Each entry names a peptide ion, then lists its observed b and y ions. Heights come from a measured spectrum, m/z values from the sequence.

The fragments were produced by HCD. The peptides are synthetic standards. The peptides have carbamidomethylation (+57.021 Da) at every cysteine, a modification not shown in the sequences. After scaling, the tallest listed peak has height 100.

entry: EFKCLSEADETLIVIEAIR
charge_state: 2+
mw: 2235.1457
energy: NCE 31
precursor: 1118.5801
MZ: [175.119, 359.240, 488.283, 565.244, 601.367, 678.328, 700.435, 813.519, 980.525, 1027.651, 1054.059, 1156.694, 1271.721, 1342.758, 1471.800, 1558.832, 1635.793, 1671.916, 1831.947]
intensity: [37, 13, 23, 23, 26, 19, 34, 12, 53, 23, 15, 37, 31, 65, 41, 100, 11, 53, 37]
label: ["y_1", "y_3", "y_4", "b_4", "y_5", "b_5", "y_6", "y_7", "y_17^2", "y_9", "y_18^2", "y_10", "y_11", "y_12", "y_13", "y_14", "b_14", "y_15", "y_16"]

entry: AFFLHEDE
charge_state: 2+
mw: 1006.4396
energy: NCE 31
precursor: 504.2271
MZ: [148.060, 219.113, 263.087, 366.181, 392.130, 395.174, 468.709, 529.189, 616.324, 642.273, 745.367, 789.341, 860.394, 936.410]
intensity: [23, 53, 4, 6, 3, 8, 5, 91, 3, 59, 2, 100, 5, 10]
label: ["y_1", "b_2", "y_2", "b_3", "y_3", "y_6^2", "y_7^2", "y_4", "b_5", "y_5", "b_6", "y_6", "b_7", "y_7"]

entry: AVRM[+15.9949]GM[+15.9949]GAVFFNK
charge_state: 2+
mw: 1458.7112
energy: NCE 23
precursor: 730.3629
MZ: [147.113, 261.156, 408.224, 453.220, 526.754, 555.293, 600.289, 657.310, 905.433, 1052.502, 1199.570]
intensity: [32, 52, 44, 8, 12, 36, 13, 26, 100, 48, 38]
label: ["y_1", "y_2", "y_3", "b_9^2", "b_10^2", "y_4", "b_11^2", "b_12^2", "b_9", "b_10", "b_11"]

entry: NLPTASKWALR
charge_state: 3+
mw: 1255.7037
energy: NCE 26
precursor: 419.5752
MZ: [175.119, 228.134, 288.203, 359.240, 380.727, 416.245, 466.769, 485.261, 515.296, 545.319, 571.838, 673.414, 760.446, 831.484, 932.531]
intensity: [12, 9, 1, 6, 4, 8, 23, 3, 100, 11, 1, 4, 9, 16, 9]
label: ["y_1", "b_2", "y_2", "y_3", "y_6^2", "y_7^2", "y_8^2", "b_9^2", "y_9^2", "y_4", "y_10^2", "y_5", "y_6", "y_7", "y_8"]

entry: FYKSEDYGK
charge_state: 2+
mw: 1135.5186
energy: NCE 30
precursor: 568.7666
MZ: [147.113, 204.134, 311.139, 367.198, 413.701, 482.225, 495.232, 698.299, 770.336, 826.394, 933.399, 989.457]
intensity: [31, 29, 9, 56, 35, 19, 32, 76, 27, 100, 8, 33]
label: ["y_1", "y_2", "b_2", "y_3", "y_7^2", "y_4", "y_8^2", "y_6", "b_6", "y_7", "b_7", "y_8"]